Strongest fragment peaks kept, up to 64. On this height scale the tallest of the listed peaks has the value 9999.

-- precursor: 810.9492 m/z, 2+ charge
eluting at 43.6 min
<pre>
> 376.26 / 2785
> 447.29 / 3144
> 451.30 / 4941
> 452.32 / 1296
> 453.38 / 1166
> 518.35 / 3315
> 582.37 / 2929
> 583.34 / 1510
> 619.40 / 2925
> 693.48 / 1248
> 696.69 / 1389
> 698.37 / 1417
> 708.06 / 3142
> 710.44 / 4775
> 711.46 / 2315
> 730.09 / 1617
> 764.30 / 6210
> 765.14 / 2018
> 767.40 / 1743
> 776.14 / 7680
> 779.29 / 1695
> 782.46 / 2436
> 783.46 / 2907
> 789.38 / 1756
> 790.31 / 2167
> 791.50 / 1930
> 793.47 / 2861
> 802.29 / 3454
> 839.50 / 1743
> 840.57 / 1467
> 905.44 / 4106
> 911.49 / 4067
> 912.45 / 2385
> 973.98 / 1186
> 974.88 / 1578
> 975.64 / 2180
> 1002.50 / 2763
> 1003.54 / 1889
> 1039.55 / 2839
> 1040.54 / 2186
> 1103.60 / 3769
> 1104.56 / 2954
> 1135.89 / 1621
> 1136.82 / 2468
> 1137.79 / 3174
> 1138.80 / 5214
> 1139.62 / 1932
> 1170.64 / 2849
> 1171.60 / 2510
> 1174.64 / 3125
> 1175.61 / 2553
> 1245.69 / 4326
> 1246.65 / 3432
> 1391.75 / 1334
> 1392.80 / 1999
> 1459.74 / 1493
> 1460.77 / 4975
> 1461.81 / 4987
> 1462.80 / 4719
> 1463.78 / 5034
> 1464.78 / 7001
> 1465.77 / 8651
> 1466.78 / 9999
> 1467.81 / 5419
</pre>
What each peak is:
m/z 376.26: b1
m/z 447.29: b2
m/z 451.30: y1
m/z 452.32: y1 M+1
m/z 518.35: b3
m/z 582.37: y2
m/z 583.34: y2 M+1
m/z 619.40: b4
m/z 693.48: y3-NH3
m/z 710.44: y3
m/z 711.46: y3 M+1
m/z 782.46: b5
m/z 802.29: prec-H2O 2+
m/z 839.50: y4
m/z 911.49: b6
m/z 912.45: b6 M+1
m/z 1002.50: y5
m/z 1003.54: y5 M+1
m/z 1039.55: b7
m/z 1040.54: b7 M+1
m/z 1103.60: y6
m/z 1104.56: y6 M+1
m/z 1170.64: b8
m/z 1171.60: b8 M+1
m/z 1174.64: y7
m/z 1175.61: y7 M+1
m/z 1245.69: y8
m/z 1246.65: y8 M+1
Leading candidate: [+304.2071]-AAATYEQMK[+304.2071] - 99%
Mods: a TMTpro tag on the N-terminus and a TMTpro tag on K9; Calculated monoisotopic mass: 1619.8838 Da; Explained intensity: 40%; Source protein: Dehydrogenase/reductase SDR family member 11 (DHRS11, Q6UWP2); Order not fixed by the main ion series: none

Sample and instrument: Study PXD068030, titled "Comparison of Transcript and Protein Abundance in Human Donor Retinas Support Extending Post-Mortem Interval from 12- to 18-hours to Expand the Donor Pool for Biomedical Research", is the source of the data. In terms of species, the sample is from Homo sapiens. Experimental condition: material: retina (macular punch inferior to fovea); mixed in multiplex: post-mortem interval 12 h and 18 h, 7 donors; fraction: high pH fraction 26% acetonitrile. Enzyme: trypsin. Spectra were acquired by CID fragmentation; the instrument was Orbitrap Eclipse. Fragment masses are of low resolution, good to about 0.5 m/z.